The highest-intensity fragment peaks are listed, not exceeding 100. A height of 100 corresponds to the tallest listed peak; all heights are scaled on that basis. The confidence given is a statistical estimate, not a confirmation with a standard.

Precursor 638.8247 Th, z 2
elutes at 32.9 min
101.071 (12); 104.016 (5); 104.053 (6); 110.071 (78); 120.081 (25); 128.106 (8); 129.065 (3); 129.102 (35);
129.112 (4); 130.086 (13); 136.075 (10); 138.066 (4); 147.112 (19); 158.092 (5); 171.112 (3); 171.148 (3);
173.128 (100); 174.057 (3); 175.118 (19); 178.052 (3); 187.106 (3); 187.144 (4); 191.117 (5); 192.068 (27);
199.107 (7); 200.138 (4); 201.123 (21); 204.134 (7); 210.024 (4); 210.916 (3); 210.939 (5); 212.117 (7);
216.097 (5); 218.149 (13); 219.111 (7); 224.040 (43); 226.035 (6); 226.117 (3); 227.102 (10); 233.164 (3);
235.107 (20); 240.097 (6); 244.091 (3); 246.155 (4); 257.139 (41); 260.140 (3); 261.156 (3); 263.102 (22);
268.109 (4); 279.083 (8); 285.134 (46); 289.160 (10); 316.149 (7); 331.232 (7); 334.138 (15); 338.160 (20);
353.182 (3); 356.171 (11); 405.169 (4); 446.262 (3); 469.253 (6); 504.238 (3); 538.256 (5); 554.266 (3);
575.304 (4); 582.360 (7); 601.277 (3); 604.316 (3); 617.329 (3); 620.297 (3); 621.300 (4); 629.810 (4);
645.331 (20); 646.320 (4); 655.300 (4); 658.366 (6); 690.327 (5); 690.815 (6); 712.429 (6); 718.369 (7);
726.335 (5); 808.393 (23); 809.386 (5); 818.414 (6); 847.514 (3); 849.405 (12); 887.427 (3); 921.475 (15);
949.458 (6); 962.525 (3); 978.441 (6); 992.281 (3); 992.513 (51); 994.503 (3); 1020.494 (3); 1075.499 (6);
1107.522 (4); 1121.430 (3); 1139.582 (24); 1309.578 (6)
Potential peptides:
1. HFALYGAVEGGR	confident, 99%
Mods: none
Monoisotopic mass: 1275.6360 Da
Error: -0.9 ppm
Intensity explained: 38%
Stretches of unproven order: G6-E9
Ion assignments: 110.071 H immonium, 120.081 F immonium, 129.112 R immonium, 136.075 Y immonium, 158.092 y1-NH3, 175.118 y1, 244.091 internal EGG, 257.139 a2, 285.134 b2, 289.160 y3, 338.160 b3-H2O, 356.171 b3, 469.253 b4, 645.331 y7, 808.393 y8, 921.475 y9, 992.513 y10, 1139.582 y11

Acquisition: Protease: trypsin. Instrument for these spectra: Q Exactive HF.